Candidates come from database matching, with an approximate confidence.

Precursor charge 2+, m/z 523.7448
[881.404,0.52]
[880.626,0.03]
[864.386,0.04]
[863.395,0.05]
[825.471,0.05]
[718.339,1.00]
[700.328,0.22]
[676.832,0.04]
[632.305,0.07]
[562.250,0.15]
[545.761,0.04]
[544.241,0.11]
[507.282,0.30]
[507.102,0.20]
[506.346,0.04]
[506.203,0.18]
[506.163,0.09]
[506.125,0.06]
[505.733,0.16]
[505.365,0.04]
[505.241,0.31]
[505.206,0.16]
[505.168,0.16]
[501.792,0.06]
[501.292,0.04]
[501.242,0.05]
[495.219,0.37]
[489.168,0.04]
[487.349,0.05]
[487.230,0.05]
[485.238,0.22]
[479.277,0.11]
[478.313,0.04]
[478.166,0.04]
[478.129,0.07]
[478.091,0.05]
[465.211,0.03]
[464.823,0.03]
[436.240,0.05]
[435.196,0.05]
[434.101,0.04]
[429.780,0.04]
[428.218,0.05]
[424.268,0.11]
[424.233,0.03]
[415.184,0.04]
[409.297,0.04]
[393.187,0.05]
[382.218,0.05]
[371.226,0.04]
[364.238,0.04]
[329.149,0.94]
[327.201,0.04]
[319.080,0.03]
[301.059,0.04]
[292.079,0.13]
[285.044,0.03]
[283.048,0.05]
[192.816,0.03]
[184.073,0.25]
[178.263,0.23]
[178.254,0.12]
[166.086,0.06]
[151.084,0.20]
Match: ETPSFGVYF (firm, 99%)
Error: -0.6 ppm; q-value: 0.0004; Source protein: Mitochondrial basic amino acids transporter (SLC25A29, Q8N8R3); Residues: 161-169; Protein's organism: Homo sapiens
Ion assignments: 166.086 is y_1+; 329.149 is y_2+; 428.218 is y_3+; 485.238 is y_4+; 632.305 is y_5+; 415.184 is b_4+; 562.250 is b_5+; 718.339 is b_7+; 881.404 is b_8+; 544.241 is b_5-H2O+; 700.328 is b_7-H2O+; 863.395 is b_8-H2O+

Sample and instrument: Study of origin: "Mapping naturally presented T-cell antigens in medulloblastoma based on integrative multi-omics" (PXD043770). Species of origin: Homo sapiens. Conditions of this sample: material: brain tumor tissue; clinical group: medulloblastoma; extract: HLA class I immunoprecipitation (W6/32). The analysis was done without digesting the sample with a protease. Spectra were recorded on Orbitrap Fusion Lumos using CID fragmentation.